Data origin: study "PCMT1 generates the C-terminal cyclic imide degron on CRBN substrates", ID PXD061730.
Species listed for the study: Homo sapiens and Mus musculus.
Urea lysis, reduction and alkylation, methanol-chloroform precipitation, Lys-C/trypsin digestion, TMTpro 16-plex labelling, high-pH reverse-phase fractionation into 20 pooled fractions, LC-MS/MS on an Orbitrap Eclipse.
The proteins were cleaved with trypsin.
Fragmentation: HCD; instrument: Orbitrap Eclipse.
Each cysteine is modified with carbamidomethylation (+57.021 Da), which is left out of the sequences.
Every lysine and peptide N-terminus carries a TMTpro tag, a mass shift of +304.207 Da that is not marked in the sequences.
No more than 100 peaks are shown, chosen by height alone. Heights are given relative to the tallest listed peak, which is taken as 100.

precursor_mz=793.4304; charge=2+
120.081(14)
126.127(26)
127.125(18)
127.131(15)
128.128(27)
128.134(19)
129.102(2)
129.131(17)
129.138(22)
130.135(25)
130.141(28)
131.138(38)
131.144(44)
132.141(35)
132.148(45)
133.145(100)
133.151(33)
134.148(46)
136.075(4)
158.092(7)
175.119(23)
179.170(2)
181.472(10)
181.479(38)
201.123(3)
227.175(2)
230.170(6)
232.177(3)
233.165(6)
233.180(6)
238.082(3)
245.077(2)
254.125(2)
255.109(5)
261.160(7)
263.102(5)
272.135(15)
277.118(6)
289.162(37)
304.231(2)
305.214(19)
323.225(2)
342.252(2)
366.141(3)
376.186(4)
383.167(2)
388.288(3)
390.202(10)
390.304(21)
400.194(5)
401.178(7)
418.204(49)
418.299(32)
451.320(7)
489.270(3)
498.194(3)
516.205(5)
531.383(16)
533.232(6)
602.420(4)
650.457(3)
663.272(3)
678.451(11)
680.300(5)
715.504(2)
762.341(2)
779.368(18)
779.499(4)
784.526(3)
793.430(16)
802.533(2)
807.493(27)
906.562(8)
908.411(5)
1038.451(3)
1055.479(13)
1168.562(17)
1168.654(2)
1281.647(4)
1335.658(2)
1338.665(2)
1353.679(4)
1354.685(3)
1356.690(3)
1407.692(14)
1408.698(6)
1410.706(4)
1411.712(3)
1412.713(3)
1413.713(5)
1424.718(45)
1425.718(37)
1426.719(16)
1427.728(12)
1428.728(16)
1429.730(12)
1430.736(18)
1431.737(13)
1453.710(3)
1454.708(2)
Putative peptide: LLFEVFDENR
Certainty: high, 95%
Mods: only the fixed ones
Theoretical neutral mass: 1584.8472 Da
Matched intensity: 74%
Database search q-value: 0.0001
Observed mass: 1584.846 Da
Residues the ladder does not order: none
Peaks accounted for: reporter = 133.145 | y3 = 418.204 | reporter = 134.148 | reporter = 132.148 | reporter = 131.144 | reporter = 131.138 | y2 = 289.162 | reporter = 132.141 | reporter = 133.151 | b1 = 418.299 | reporter = 130.141 | b4 = 807.493 | reporter = 128.128 | reporter = 126.127 | reporter = 130.135 | y1 = 175.119 | reporter = 129.138 | a1 = 390.304 | intact tag = 305.214 | reporter = 128.134 | reporter = 127.125 | y6 = 779.368 | reporter = 129.131 | y9 = 1168.562 | p 2+ = 793.430 | b2 = 531.383 | reporter = 127.131 | y2-NH3 = 272.135 | imm. F = 120.081 | y8 = 1055.479 | b3 = 678.451 | int LFE = 390.202 | b5 = 906.562 | int LF = 261.160 | y1-NH3 = 158.092 | y3-NH3 = 401.178 | y4 = 533.232 | int FE = 277.118 | int LF-CO = 233.165 | y7 = 908.411 | y5 = 680.300 | y4-NH3 = 516.205 | y3-H2O = 400.194 | int FD = 263.102 | a4 = 779.499 | int FEV = 376.186 | int LFEV = 489.270 | a3 = 650.457 | y5-NH3 = 663.272 | y8-NH3 = 1038.451 | int DE = 245.077 | y6-NH3 = 762.341 | b7 = 1168.654